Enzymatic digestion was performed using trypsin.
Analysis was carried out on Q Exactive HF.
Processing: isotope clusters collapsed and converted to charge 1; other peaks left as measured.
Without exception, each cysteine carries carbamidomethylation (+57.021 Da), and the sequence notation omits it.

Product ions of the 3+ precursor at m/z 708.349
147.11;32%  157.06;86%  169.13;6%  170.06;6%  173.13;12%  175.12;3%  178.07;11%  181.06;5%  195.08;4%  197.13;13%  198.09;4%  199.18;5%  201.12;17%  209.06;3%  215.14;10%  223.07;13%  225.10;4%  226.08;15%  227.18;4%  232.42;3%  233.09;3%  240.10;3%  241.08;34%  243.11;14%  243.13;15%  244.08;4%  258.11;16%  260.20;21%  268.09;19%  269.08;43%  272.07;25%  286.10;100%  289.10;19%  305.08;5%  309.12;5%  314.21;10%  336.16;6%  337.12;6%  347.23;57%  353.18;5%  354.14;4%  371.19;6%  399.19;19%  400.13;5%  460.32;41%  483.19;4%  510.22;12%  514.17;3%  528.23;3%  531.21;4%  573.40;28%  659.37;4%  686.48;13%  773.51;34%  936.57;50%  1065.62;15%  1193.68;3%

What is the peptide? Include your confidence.
[+27.9949]-QEIECQNQEYSLLLSIK
Estimated probability: 0.85

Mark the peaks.
y1 147.11, y2 260.20, y3 347.23, y4 460.32, y5 573.40, y6 686.48, y7 773.51, y8 936.57, y9 1065.62, y10 1193.68, b1 157.06, b2 286.10, b3 399.19, b4 528.23, b2-H2O 268.09, b2-NH3 269.08, b4-H2O 510.22, a2 258.11, a3 371.19, int(SL-CO) 173.13, int(LL-CO) 199.18, int(SL) 201.12, int(EI-CO) 215.14, int(LL) 227.18, int(QN) 243.11, int(EI) 243.13, int(CQ) 289.10, int(SLL) 314.21